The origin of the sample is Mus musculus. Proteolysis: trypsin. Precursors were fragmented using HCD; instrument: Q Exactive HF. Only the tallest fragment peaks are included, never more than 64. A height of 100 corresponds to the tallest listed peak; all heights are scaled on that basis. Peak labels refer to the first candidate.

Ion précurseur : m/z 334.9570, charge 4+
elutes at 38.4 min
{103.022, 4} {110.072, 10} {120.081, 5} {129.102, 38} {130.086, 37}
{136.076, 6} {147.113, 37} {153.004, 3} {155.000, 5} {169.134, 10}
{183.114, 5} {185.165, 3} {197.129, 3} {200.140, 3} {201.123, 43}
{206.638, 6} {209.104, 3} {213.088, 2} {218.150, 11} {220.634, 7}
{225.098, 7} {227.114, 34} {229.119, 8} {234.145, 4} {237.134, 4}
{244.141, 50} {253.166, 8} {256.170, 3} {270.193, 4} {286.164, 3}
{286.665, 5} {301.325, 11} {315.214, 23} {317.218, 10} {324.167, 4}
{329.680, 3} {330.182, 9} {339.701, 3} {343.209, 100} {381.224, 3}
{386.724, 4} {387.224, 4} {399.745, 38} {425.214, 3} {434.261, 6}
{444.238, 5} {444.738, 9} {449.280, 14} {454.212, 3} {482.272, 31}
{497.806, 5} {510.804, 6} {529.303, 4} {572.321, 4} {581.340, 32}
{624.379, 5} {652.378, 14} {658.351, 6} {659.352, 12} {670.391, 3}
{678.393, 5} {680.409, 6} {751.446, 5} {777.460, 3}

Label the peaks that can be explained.
y1 +K 147.113
y2 +A 218.150
y3 +V 317.218
y5 +PD 529.303
y7^2+ +IR 399.745
y8^2+ +V 449.280
y9^2+ +P 497.806
b2 +SR 244.141
b3 +V 343.209
b4^2+ +P 220.634
b9^2+ 510.804
y1-H2O 129.102
y1-NH3 130.086
y2-H2O 200.140
y2-NH3 201.123
b2-NH3 227.114
a3 315.214
int VP-CO 169.134
int VP 197.129
int PD 213.088
int IR 270.193
int IRPD 482.272
int PVIRPD 678.393

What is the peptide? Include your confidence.
SRVPVIRPDVAK
Est. probability: 0.99
Runners-up: none found

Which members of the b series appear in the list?
b2, b3, b4 and b9.

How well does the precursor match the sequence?
From the calculated m/z, 334.9569, an error of +0.2 ppm follows.

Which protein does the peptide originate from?
Propionyl-CoA carboxylase alpha chain, mitochondrial (Pcca, Q91ZA3), residues 543 to 554.

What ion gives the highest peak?
Peak m/z 343.209 -> b3: the first 3 residues (SRV), charge 1+.